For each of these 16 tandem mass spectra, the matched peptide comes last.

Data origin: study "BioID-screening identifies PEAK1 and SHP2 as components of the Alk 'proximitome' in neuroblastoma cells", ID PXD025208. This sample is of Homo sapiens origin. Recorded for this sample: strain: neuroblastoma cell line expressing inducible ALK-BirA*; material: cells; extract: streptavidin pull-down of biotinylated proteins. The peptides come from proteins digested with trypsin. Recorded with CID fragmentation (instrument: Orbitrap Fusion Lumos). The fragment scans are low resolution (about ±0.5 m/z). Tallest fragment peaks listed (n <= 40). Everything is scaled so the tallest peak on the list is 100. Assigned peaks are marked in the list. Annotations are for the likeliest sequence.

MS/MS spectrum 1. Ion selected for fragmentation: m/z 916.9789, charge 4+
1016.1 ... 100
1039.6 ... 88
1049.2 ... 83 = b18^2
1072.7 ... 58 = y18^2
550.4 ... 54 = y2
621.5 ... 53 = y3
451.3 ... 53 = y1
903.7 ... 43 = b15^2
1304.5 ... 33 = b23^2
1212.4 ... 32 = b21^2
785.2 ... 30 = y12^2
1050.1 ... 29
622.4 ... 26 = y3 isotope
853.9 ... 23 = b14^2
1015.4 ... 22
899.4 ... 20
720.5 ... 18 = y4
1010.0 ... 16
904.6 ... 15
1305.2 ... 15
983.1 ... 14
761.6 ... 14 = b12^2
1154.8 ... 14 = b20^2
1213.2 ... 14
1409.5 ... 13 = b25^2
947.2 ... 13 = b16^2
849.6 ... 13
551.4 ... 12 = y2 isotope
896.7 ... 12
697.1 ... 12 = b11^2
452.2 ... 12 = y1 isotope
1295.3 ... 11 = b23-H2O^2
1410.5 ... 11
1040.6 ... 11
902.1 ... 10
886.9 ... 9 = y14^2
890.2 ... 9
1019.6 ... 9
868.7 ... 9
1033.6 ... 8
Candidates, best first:
1. (tmtpro)-GLGHGAFGEVYEGQVSGM(ox)PNDPSPLQVAVK(tmtpro) (strong)
Mass error: +0.3 ppm; Explained intensity: 59%; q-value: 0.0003

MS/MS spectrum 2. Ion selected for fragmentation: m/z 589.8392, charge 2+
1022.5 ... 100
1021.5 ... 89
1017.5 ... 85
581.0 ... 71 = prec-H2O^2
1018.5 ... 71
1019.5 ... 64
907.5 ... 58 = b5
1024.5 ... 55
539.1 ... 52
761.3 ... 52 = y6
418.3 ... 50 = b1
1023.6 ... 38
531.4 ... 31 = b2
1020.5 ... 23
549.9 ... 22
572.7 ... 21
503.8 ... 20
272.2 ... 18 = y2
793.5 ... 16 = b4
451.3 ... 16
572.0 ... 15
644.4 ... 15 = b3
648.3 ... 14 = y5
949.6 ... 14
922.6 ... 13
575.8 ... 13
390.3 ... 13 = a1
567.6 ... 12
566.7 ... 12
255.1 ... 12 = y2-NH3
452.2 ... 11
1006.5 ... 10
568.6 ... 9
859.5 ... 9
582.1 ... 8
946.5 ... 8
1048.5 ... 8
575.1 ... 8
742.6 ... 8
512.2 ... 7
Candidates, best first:
1. (tmtpro)-LLLC(mmts)NPR (very strong)
Mass error: +0.2 ppm; Explained intensity: 30%; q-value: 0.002

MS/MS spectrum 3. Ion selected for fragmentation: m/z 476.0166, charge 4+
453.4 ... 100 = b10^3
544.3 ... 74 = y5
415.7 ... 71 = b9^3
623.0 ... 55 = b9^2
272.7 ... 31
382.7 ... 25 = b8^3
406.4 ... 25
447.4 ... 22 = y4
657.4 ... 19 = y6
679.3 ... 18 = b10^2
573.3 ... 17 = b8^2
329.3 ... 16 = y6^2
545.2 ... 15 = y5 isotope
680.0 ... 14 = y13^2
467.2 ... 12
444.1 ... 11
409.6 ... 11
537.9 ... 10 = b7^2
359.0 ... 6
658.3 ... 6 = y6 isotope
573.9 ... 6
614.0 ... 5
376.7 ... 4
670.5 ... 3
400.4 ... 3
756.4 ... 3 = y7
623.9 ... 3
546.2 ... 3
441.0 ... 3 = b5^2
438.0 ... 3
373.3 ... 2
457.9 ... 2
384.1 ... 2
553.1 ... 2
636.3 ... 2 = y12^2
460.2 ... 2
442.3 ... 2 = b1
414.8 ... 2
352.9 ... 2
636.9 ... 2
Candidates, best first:
1. (tmtpro)-HTSHLGHAVLPSNAR (very strong)
Mass error: +1.1 ppm; Explained intensity: 77%; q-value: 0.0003

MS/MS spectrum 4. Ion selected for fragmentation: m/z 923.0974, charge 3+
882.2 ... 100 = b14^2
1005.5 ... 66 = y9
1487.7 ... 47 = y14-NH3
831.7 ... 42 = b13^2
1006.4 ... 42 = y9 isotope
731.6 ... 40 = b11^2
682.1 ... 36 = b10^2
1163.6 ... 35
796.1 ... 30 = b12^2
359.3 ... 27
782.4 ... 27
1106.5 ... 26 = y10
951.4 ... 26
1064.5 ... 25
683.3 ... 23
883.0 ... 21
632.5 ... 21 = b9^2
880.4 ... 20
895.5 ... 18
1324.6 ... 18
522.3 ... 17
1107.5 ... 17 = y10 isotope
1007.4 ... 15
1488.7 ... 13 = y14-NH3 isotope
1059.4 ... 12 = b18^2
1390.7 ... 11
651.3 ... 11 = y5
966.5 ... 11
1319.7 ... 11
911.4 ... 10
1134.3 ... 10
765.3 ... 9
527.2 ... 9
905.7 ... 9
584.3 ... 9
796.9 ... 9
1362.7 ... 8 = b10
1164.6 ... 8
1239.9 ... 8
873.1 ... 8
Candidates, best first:
1. (tmtpro)-AEEATEAQEVVEATPEGAC(mmts)TEPR (strong)
Mass error: +2.0 ppm; Explained intensity: 57%; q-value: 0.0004

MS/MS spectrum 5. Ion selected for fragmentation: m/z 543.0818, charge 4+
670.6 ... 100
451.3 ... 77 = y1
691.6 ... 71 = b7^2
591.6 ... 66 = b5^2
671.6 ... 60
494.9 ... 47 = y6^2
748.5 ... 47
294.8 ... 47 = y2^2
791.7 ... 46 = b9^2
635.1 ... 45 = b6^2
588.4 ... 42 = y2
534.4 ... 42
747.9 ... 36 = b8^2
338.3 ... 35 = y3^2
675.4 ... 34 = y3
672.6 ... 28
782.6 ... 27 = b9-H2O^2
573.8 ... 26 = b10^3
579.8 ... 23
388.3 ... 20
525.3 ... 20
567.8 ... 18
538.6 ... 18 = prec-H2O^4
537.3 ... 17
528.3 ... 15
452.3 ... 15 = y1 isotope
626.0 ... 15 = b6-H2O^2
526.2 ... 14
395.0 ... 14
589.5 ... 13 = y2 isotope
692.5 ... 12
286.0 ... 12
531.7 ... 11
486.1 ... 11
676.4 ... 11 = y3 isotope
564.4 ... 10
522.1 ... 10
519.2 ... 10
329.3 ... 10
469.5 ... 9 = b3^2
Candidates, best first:
1. (tmtpro)-VTK(tmtpro)EDSLLSHK(tmtpro) (very strong)
Mass error: -0.3 ppm; Explained intensity: 58%; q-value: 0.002

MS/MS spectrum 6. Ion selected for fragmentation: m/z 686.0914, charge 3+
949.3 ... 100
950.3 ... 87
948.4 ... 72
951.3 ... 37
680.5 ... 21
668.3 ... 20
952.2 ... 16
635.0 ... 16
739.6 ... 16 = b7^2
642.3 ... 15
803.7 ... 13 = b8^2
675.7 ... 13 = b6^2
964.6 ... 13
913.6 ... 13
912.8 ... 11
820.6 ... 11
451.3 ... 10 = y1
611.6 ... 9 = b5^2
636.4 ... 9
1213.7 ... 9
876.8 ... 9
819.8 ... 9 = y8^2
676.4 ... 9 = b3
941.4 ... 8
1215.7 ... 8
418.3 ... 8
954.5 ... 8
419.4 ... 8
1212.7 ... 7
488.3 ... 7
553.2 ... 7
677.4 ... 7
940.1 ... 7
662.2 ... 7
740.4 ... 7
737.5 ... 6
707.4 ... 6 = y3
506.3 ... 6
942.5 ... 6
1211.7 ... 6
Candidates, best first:
1. (tmtpro)-LEELK(tmtpro)QQQK(tmtpro) (strong)
Mass error: +0.7 ppm; Explained intensity: 13%; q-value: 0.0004

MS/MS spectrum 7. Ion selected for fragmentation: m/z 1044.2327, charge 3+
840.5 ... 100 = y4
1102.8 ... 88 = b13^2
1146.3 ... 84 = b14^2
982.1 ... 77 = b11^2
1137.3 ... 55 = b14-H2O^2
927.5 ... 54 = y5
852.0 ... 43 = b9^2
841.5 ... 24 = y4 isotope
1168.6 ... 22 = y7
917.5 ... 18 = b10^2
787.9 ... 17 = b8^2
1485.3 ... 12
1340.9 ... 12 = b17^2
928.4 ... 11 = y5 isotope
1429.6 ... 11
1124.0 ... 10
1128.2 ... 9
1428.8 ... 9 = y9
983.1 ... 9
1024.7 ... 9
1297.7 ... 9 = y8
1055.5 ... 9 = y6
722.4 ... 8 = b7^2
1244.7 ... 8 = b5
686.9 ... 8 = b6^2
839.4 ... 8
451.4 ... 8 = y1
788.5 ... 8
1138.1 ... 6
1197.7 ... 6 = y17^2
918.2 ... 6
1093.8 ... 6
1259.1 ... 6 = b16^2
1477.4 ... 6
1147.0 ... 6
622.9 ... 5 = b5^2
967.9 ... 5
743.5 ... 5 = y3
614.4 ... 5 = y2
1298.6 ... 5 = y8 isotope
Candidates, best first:
1. (tmtpro)-K(tmtpro)HQELQAMQMELQSPEYK(tmtpro) (very strong)
Mass error: -0.3 ppm; Explained intensity: 86%; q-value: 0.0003

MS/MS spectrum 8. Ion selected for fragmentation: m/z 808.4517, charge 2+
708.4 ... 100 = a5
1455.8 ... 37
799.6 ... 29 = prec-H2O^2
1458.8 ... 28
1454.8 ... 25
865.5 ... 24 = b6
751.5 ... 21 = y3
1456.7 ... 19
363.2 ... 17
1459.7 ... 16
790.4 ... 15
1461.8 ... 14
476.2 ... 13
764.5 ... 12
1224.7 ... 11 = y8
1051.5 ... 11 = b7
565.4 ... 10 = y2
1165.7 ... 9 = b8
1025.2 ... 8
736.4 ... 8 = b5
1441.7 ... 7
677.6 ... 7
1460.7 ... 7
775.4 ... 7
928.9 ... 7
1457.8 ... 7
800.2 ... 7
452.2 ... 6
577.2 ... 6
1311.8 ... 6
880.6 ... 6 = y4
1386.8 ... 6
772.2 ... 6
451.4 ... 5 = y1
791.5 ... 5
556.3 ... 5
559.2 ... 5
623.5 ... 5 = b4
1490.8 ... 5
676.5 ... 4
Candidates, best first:
1. (tmtpro)-SGSSLEWNK(tmtpro) (very strong)
Mass error: +1.6 ppm; Explained intensity: 44%; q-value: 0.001

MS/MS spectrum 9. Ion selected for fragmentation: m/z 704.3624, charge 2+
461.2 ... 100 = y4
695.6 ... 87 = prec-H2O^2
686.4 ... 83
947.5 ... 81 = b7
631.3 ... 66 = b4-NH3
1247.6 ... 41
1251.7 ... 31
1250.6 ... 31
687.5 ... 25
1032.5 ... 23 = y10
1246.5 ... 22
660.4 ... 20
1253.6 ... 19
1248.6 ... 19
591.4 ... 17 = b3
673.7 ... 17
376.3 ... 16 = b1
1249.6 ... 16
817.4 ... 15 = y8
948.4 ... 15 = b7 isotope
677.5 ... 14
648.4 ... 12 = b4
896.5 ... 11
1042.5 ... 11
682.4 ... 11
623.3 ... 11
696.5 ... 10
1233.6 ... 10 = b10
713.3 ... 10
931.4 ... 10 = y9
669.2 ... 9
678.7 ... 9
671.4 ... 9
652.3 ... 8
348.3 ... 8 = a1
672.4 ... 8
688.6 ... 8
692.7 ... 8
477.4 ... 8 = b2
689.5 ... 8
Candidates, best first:
1. (tmtpro)-ATNGPSDSQAR (very strong)
Mass error: +2.0 ppm; Explained intensity: 50%; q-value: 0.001

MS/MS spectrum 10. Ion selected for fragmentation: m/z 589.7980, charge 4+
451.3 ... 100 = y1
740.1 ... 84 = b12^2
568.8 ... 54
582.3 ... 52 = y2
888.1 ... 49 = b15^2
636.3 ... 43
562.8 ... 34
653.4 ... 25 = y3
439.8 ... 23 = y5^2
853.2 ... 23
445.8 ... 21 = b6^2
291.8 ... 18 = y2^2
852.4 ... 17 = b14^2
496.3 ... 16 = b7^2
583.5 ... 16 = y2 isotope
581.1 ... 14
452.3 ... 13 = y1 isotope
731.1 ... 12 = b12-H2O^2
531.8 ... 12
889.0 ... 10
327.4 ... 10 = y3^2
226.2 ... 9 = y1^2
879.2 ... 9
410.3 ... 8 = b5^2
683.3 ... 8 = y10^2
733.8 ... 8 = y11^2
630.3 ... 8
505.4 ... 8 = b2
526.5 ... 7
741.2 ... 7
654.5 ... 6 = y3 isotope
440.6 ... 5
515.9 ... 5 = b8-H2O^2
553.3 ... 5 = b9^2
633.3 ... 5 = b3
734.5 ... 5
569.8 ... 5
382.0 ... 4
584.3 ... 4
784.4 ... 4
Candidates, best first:
1. (tmtpro)-SLQEGATGGHSC(mmts)PQAMK(tmtpro) (very strong)
Mass error: -0.1 ppm; Explained intensity: 68%; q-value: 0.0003

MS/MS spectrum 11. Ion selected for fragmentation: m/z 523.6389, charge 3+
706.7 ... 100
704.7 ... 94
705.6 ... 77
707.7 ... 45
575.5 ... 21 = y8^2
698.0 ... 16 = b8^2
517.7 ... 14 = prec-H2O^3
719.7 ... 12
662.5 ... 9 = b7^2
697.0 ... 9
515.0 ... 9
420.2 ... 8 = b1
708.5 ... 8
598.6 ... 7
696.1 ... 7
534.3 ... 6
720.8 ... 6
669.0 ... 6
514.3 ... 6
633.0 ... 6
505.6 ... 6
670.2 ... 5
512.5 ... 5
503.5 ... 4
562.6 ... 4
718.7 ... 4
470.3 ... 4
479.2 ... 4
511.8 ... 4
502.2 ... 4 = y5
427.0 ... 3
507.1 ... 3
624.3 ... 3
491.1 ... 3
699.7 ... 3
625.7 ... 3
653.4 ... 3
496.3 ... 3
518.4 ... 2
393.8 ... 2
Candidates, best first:
1. (tmtpro)-DK(tmtpro)SQGAQAR (strong)
Mass error: +1.4 ppm; Explained intensity: 13%; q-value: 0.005

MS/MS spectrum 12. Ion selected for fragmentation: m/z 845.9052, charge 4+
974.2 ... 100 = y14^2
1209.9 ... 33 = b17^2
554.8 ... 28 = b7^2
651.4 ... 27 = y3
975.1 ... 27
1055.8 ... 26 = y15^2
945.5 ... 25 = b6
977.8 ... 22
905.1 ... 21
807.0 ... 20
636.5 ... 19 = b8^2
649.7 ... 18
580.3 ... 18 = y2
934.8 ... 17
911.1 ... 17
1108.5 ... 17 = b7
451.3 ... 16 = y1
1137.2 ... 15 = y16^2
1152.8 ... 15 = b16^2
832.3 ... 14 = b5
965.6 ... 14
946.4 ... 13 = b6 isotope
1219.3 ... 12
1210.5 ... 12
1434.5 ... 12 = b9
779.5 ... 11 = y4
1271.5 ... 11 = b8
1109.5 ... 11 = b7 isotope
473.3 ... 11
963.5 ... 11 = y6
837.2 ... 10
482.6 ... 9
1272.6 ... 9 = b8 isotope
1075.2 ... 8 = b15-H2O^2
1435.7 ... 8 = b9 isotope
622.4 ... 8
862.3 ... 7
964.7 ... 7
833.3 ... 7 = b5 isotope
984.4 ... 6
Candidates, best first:
1. (tmtpro)-YSAGC(mmts)IYYYPSFHYTHNPSQAEK(tmtpro) (very strong)
Mass error: -0.3 ppm; Explained intensity: 66%; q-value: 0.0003

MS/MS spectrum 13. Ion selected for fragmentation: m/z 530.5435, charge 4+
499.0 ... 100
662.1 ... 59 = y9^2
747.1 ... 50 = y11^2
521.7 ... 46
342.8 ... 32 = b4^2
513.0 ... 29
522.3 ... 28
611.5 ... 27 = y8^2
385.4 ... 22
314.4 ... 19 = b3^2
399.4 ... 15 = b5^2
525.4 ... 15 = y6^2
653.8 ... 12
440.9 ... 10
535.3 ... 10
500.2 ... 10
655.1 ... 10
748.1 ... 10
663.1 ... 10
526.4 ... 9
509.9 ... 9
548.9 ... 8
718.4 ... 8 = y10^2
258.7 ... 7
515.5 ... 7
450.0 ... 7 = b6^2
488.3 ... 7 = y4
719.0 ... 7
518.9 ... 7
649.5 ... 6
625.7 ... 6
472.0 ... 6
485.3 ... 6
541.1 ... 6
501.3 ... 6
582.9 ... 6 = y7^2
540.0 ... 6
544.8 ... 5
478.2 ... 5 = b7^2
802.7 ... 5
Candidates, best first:
1. (tmtpro)-GHQGITGDK(tmtpro)EGQQR (very strong)
Mass error: +1.0 ppm; Explained intensity: 38%; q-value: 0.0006

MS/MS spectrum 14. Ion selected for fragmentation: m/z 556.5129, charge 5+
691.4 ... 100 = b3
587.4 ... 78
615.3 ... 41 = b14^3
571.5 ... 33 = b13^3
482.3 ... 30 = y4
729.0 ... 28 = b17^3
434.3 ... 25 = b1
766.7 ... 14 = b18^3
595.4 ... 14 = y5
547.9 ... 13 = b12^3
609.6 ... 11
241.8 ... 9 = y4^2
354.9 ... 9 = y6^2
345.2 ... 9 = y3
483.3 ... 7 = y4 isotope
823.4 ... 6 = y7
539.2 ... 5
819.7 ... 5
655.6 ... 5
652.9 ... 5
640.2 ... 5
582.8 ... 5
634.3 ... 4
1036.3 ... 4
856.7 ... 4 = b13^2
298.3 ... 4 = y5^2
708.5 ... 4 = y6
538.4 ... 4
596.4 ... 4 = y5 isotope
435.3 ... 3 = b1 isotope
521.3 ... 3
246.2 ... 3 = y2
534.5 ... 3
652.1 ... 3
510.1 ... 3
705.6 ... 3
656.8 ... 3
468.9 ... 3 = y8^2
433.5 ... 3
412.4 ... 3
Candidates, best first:
1. (tmtpro)-ETRPRPSQPSSLAMLDLLHVAR (very strong)
Mass error: -0.5 ppm; Explained intensity: 70%; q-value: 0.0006

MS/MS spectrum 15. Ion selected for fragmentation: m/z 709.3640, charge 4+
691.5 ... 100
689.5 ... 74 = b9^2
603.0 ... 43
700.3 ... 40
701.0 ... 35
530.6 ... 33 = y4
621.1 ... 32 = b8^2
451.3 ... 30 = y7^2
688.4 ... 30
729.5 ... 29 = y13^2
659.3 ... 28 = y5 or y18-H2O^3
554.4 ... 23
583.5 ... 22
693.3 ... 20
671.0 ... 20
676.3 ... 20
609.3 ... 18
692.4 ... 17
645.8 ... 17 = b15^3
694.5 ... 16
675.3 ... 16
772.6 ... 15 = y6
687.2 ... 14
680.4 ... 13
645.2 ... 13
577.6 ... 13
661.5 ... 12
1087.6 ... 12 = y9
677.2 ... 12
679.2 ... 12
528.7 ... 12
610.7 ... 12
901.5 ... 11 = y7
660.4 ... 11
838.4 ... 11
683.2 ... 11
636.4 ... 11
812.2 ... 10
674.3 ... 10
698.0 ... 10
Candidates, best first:
1. (tmtpro)-HRDEVVAEHPDASGEEIEELLR (strong)
Mass error: +3.6 ppm; Explained intensity: 32%; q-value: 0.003

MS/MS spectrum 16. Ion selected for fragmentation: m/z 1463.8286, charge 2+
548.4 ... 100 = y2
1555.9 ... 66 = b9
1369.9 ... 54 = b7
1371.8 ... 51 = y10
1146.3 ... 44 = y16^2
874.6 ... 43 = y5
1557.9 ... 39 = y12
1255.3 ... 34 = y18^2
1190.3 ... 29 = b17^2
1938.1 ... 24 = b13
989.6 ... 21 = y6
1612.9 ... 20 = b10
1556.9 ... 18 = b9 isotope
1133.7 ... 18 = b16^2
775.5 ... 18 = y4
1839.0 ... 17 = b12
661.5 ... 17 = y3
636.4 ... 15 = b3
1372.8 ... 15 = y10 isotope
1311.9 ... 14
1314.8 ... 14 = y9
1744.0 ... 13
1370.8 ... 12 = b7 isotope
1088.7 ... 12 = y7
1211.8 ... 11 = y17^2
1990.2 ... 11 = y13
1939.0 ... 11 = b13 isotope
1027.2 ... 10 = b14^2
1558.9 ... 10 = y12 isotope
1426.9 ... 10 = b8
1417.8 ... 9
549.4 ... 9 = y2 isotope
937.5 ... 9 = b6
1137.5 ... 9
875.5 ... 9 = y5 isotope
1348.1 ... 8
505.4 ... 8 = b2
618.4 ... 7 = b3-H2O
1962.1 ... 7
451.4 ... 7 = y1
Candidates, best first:
1. (tmtpro)-ISMPGFK(tmtpro)GEGPEVDVNLPK(tmtpro) (very strong)
Mass error: -1.0 ppm; Explained intensity: 93%; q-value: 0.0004